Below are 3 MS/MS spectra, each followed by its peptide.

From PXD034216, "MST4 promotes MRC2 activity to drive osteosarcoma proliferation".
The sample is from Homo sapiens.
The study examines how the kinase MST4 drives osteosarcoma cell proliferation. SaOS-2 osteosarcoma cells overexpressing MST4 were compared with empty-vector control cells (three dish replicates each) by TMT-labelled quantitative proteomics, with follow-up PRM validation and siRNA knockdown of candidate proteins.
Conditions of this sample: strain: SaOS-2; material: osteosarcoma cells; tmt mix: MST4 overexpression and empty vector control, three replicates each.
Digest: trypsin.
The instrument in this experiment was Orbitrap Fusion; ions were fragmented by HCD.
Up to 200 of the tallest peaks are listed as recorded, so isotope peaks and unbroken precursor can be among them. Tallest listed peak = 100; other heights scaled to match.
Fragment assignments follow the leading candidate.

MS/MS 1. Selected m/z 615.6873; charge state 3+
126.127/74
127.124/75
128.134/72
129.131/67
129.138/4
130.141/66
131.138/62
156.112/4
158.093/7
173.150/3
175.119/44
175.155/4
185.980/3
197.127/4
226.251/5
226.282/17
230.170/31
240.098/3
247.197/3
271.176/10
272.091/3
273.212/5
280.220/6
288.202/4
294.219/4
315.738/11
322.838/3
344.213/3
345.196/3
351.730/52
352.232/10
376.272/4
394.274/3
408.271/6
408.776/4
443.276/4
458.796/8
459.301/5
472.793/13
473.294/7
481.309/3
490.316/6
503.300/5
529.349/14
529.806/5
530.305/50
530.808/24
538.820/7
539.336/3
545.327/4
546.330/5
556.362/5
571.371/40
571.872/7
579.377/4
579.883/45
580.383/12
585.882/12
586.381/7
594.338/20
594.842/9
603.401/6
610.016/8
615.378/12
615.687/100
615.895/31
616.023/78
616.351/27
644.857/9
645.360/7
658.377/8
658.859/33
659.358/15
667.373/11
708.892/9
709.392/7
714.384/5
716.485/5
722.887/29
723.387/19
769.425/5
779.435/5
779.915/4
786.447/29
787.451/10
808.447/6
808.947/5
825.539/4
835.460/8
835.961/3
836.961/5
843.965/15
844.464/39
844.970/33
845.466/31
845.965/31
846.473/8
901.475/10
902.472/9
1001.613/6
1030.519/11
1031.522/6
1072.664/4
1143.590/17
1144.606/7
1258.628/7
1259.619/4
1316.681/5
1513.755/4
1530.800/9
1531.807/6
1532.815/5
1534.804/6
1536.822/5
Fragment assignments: {"126.13": "reporter", "127.12": "reporter", "128.13": "reporter", "129.13": "reporter", "129.14": "reporter", "130.14": "reporter", "131.14": "reporter", "158.09": "y1-NH3", "175.12": "y1", "230.17": "whole tag", "271.18": "y2-NH3", "288.20": "y2", "294.22": "b1 2+", "351.73": "b2 2+", "352.23": "b2 2+ M+1", "408.27": "b3 2+", "408.78": "b3 2+ M+1", "472.79": "b4 2+", "473.29": "b4 2+ M+1", "529.35": "y4", "530.31": "b5 2+", "530.81": "b5 2+ M+1", "594.34": "b6 2+", "594.84": "b6 2+ M+1", "610.02": "precursor-NH3 3+", "615.69": "precursor 3+", "616.02": "precursor 3+ M+1", "658.38": "y5", "658.86": "b7 2+", "659.36": "b7 2+ M+1", "714.38": "b8-NH3 2+", "722.89": "b8 2+", "723.39": "b8 2+ M+1", "769.43": "y6-NH3", "779.44": "b9 2+", "786.45": "y6", "787.45": "y6 M+1", "901.48": "y7", "902.47": "y7 M+1", "1030.52": "y8", "1031.52": "y8 M+1", "1143.59": "y9", "1258.63": "y10"}
Candidate: [+229.1629]-K[+229.1629]DLEDQEQLLR [99%]
Intensity explained: 64%
Backbone bonds with an ion: 10 of 10
Measured neutral mass: 1844.040 Da

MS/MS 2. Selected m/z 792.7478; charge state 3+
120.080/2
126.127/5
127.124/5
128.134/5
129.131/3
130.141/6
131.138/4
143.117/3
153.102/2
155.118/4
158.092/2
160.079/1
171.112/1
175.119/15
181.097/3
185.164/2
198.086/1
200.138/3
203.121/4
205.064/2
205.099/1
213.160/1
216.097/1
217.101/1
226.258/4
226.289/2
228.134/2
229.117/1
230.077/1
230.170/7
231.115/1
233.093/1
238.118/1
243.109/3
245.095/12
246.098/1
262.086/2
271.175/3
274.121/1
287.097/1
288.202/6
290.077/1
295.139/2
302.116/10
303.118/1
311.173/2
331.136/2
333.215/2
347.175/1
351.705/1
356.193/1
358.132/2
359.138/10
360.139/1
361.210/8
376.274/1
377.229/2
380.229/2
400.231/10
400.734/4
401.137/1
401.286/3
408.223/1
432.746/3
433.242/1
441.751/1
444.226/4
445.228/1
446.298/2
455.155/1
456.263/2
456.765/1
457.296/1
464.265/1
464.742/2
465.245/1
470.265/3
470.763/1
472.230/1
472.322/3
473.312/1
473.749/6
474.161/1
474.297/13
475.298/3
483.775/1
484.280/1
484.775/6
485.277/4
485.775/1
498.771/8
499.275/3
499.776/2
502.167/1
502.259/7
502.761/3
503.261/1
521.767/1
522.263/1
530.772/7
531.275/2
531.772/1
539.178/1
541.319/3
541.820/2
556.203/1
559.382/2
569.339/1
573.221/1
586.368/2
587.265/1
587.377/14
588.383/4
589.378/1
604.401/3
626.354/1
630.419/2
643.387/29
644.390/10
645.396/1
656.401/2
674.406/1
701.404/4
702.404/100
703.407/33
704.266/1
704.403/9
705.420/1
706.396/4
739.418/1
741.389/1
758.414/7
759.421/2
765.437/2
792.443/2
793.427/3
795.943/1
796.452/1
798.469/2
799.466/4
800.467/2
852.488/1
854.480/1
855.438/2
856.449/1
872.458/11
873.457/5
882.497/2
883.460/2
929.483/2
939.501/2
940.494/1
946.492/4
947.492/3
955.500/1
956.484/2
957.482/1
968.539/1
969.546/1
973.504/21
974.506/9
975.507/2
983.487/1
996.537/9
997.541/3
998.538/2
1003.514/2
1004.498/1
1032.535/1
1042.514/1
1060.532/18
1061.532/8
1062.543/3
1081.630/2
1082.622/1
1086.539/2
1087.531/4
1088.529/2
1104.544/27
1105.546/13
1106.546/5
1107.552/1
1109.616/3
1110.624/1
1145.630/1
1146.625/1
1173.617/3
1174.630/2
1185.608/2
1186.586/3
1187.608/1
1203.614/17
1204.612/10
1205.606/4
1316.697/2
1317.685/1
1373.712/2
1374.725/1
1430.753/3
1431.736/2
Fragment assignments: {"126.13": "reporter", "127.12": "reporter", "128.13": "reporter", "129.13": "reporter", "130.14": "reporter", "131.14": "reporter", "143.12": "int(GI-CO)", "158.09": "y1-NH3", "171.11": "int(GI)", "175.12": "y1", "185.16": "int(IV-CO)", "198.09": "int(TN-H2O)", "203.12": "int(VM-CO)", "205.06": "int(M[+15.9949]G)", "205.10": "int(MT-CO)", "213.16": "int(IV)", "216.10": "int(TN)", "217.10": "int(PM[+15.9949]-CO)", "228.13": "int(GGI)", "229.12": "int(LD)", "230.08": "int(ND)", "230.17": "whole tag", "231.12": "int(VM)", "233.09": "int(MT)", "243.11": "int(GNA)", "245.10": "int(PM[+15.9949])", "246.10": "int(PM[+15.9949]) M+1", "262.09": "int(M[+15.9949]GG)", "271.18": "y2-NH3", "287.10": "int(NDG)", "288.20": "y2", "302.12": "int(PM[+15.9949]G)", "303.12": "int(PM[+15.9949]G) M+1", "333.22": "a1", "356.19": "int(GNAI)", "359.14": "int(PM[+15.9949]GG)", "360.14": "int(PM[+15.9949]GG) M+1", "361.21": "b1", "401.14": "int(NDGN)", "401.29": "y3", "446.30": "a2", "472.32": "y4", "474.30": "b2", "475.30": "b2 M+1", "559.38": "a3", "569.34": "y5-NH3", "586.37": "y5", "587.38": "b3", "588.38": "b3 M+1", "626.35": "y6-NH3", "643.39": "y6", "644.39": "y6 M+1", "645.40": "y6 M+2", "674.41": "a4", "702.40": "b4", "703.41": "b4 M+1", "741.39": "y7-NH3", "758.41": "y7", "759.42": "y7 M+1", "855.44": "y8-NH3", "872.46": "y8", "873.46": "y8 M+1", "882.50": "b6-CH4SO", "946.49": "b6", "947.49": "b6 M+1", "955.50": "y9-H2O", "956.48": "y9-NH3", "957.48": "y9-NH3 M+1", "973.50": "y9", "974.51": "y9 M+1", "975.51": "y9 M+2", "996.54": "b8-CH4SO", "997.54": "b8-CH4SO M+1", "998.54": "b8-CH4SO M+2", "1003.51": "b7", "1032.54": "a8", "1042.51": "b8-H2O", "1060.53": "b8", "1061.53": "b8 M+1", "1062.54": "b8 M+2", "1086.54": "y10-H2O", "1104.54": "y10", "1105.55": "y10 M+1", "1106.55": "y10 M+2", "1107.55": "y10 M+3", "1109.62": "b9-CH4SO", "1110.62": "b9-CH4SO M+1", "1145.63": "a9", "1146.63": "a9 M+1", "1173.62": "b9", "1174.63": "b9 M+1", "1185.61": "y11-H2O", "1186.59": "y11-NH3", "1203.61": "y11", "1204.61": "y11 M+1", "1205.61": "y11 M+2", "1316.70": "y12", "1373.71": "y13", "1374.73": "y13 M+1"}
Candidate: [+229.1629]-MLLDPM[+15.9949]GGIVMTNDGNAILR [99%]
Intensity explained: 73%
Backbone bonds with an ion: 18 of 19
Measured neutral mass: 2375.222 Da

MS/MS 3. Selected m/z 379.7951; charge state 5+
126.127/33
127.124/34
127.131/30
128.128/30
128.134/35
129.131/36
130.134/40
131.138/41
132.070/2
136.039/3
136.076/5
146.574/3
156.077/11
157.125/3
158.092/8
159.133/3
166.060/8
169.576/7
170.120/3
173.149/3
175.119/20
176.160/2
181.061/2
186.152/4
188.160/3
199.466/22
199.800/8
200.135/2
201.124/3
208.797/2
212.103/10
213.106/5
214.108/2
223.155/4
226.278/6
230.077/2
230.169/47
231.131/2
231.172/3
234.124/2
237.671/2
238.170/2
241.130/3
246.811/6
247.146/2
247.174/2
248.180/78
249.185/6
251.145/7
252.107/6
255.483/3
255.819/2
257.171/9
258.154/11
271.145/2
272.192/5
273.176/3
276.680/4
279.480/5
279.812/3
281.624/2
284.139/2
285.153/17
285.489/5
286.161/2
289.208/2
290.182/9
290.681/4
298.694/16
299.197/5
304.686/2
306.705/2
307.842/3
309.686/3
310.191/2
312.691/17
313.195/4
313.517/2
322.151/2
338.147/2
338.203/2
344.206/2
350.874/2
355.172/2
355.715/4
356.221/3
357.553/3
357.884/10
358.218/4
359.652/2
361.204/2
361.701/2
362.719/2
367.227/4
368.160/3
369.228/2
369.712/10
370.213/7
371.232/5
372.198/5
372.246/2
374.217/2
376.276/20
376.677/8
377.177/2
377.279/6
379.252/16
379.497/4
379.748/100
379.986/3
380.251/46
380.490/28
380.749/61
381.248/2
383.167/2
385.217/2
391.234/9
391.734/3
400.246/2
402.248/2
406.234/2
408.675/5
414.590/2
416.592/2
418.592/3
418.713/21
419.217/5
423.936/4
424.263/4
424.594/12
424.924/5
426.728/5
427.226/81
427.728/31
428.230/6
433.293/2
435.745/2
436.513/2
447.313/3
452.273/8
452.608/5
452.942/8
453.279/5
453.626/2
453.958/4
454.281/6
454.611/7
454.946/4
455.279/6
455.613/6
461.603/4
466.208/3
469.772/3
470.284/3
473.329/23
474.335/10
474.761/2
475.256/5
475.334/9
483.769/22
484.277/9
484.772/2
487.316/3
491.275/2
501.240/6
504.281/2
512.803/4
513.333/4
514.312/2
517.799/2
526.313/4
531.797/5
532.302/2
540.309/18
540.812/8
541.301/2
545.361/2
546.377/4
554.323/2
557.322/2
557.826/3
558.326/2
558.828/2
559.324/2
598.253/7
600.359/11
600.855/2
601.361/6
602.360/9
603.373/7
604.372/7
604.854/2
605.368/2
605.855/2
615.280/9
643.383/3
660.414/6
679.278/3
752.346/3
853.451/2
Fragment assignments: {"126.13": "reporter", "127.12": "reporter", "127.13": "reporter", "128.13": "reporter", "128.13": "reporter", "129.13": "reporter", "130.13": "reporter", "131.14": "reporter", "158.09": "y1-NH3", "175.12": "y1", "208.80": "b3 3+", "230.17": "whole tag", "231.17": "whole tag M+1", "246.81": "b4 3+", "247.15": "b4 3+ M+1", "258.15": "y2-CH4SO", "285.15": "b5 3+", "285.49": "b5 3+ M+1", "312.69": "b3 2+", "313.20": "b3 2+ M+1", "322.15": "y2", "361.20": "b4-NH3 2+", "369.71": "b4 2+", "370.21": "b4 2+ M+1", "372.20": "y3-CH4SO", "376.68": "y6-CH4SO 2+", "377.18": "y6-CH4SO 2+ M+1", "406.23": "b8 3+", "408.68": "y6 2+", "418.71": "b5-NH3 2+", "419.22": "b5-NH3 2+ M+1", "427.23": "b5 2+", "427.73": "b5 2+ M+1", "428.23": "b5 2+ M+2", "474.76": "b6-H2O 2+", "475.26": "b6-NH3 2+", "483.77": "b6 2+", "487.32": "b2", "501.24": "y4-CH4SO", "531.80": "b7-NH3 2+", "532.30": "b7-NH3 2+ M+1", "540.31": "b7 2+", "540.81": "b7 2+ M+1", "615.28": "y5-CH4SO", "679.28": "y5", "853.45": "b5"}
Candidate: [+229.1629]-RTHNDIIHNENM[+15.9949]R [98%]
Intensity explained: 42%
Backbone bonds with an ion: 9 of 12
Measured neutral mass: 1893.939 Da